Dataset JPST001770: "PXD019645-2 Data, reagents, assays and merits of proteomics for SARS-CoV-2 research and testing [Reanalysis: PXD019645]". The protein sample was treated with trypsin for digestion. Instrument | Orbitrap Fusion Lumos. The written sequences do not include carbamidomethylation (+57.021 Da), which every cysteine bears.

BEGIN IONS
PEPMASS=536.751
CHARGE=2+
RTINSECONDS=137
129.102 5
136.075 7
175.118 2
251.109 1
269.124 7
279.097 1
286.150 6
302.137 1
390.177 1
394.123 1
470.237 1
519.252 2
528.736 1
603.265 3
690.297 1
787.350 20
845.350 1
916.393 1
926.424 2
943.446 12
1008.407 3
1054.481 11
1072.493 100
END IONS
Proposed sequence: ERPSPCNGR (high)
Molecular formula: C41H69N17O15S
Calculated mass: 1071.4880 Da
Explained intensity: 81%
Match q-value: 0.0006
Order taken from the database: P5-G8
Fragment matches: 1072.493 parent, 787.350 y7, 943.446 y8, 269.124 b2-NH3, 286.150 b2, 603.265 y5, 926.424 y8-NH3, 175.118 y1, 690.297 y6, 470.237 b4, 302.137 y5²⁺